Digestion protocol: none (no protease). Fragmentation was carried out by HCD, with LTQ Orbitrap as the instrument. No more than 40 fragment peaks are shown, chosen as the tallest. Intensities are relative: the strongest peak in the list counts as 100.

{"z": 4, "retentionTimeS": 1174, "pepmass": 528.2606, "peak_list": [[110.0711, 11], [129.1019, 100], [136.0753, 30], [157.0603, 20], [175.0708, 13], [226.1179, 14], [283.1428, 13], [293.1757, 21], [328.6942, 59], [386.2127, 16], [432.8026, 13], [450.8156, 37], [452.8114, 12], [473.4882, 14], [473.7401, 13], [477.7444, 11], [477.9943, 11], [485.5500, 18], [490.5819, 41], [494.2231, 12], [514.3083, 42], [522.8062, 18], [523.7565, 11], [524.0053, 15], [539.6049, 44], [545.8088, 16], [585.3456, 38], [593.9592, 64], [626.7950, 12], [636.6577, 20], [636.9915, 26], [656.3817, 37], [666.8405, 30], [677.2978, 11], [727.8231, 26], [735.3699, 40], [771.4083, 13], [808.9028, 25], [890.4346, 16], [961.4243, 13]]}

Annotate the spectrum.
y4 (386.2127); y5 (514.3083); y6 (585.3456); y6^2+ (293.1757); y7 (656.3817); y7^2+ (328.6942); y8 (771.4083); y13^2+ (666.8405); y14^2+ (735.3699); y14^3+ (490.5819); y15^2+ (808.9028); y15^3+ (539.6049); y16^2+ (890.4346); y16^3+ (593.9592); y17^3+ (636.6577); y17^4+ (477.7444); b4 (494.2231); b12^2+ (727.8231); b12^3+ (485.5500); a2 (175.0708); parent-H2O^4+ (523.7565); parent-NH3^4+ (524.0053); imm. H (110.0711); imm. Y (136.0753); y17^4+ isotope (477.9943); y17^3+ isotope (636.9915)

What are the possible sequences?
SDKYFHARGNYDAAKRGPG (99%)